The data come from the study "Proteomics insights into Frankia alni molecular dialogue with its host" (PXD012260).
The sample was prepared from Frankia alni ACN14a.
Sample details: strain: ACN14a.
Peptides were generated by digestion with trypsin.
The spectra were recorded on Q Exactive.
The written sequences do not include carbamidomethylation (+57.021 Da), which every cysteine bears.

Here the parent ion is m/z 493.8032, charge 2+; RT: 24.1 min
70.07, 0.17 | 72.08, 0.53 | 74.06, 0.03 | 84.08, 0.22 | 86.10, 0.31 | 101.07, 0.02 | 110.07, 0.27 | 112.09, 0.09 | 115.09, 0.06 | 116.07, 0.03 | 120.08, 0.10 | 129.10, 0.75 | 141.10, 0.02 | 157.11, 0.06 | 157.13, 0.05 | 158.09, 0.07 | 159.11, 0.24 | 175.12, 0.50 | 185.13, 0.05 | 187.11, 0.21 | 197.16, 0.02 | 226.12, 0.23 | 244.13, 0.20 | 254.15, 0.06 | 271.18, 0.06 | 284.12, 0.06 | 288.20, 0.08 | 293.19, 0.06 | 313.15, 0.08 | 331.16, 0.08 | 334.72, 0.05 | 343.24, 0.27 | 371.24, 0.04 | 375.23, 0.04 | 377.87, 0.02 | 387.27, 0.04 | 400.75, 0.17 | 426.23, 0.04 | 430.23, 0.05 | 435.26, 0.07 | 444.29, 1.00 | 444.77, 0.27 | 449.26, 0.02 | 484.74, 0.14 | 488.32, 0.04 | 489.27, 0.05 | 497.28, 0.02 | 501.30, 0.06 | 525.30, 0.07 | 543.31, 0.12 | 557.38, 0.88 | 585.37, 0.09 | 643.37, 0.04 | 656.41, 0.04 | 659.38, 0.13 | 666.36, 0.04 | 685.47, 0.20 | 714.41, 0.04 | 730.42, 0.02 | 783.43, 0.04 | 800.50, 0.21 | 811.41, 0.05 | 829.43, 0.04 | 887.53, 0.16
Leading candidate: VSDKLGVIR, probability 0.99
Mods: none; Intensity explained: 65%; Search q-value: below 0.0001; Protein match: Phosphoglycerate kinase (pgk, Q0RH06); Order not fixed by the main ion series: none
Identified fragments: {"y1 +R": 175.12, "y2 +I": 288.20, "y3 +V": 387.27, "y4 +G": 444.29, "y5 +L": 557.38, "y6 +K": 685.47, "y6++": 343.24, "y7 +D": 800.50, "y7++": 400.75, "y8 +S": 887.53, "b2 +VS": 187.11, "b4 +DK": 430.23, "b5 +L": 543.31, "y1-H2O": 157.11, "y1-NH3": 158.09, "y2-NH3": 271.18, "y6-NH3++": 334.72, "y8-H2O++": 435.26, "b3-H2O": 284.12, "b5-H2O": 525.30, "a2": 159.11, "int(DK)": 244.13, "int(SDK-H2O)": 313.15, "int(SDK)": 331.16, "imm. V": 72.08, "imm. K-NH3": 84.08, "imm. L/I": 86.10, "imm. R-NH3": 112.09}